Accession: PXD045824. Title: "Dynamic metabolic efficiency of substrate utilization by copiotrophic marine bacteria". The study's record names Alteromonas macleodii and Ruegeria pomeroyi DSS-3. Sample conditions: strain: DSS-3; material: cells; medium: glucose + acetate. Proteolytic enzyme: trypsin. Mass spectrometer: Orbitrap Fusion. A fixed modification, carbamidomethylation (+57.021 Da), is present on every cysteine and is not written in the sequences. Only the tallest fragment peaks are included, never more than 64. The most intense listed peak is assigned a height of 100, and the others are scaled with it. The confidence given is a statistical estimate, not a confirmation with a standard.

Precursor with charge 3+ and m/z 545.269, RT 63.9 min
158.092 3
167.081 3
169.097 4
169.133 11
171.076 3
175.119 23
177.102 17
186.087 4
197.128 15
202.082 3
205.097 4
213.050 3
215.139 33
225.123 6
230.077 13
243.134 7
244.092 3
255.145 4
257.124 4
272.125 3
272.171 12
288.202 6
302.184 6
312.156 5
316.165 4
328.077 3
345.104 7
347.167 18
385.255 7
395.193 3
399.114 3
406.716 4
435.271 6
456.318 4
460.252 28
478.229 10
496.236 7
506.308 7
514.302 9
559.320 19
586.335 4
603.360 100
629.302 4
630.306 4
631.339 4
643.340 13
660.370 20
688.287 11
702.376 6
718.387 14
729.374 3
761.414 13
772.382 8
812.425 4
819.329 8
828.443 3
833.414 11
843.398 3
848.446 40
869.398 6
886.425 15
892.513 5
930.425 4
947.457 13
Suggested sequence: RSDAEEMLAAQGVEK
Estimated confidence: fairly confident, 90%
Calculated mass: 1632.7777 Da
Matched intensity: 5%
Backbone bonds with an ion: 4 of 14
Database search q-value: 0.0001
Protein match: Hydrolase, alpha/beta fold family (SPO2943, Q5LPA5)
Position in protein: 137-151
Protein's organism: Ruegeria pomeroyi
Order taken from the database: R1-E6, A10-K15
Fragment assignments:
  629.302 y12-H2O++
  631.339 y6
  688.287 b6
  702.376 y7
  819.329 b7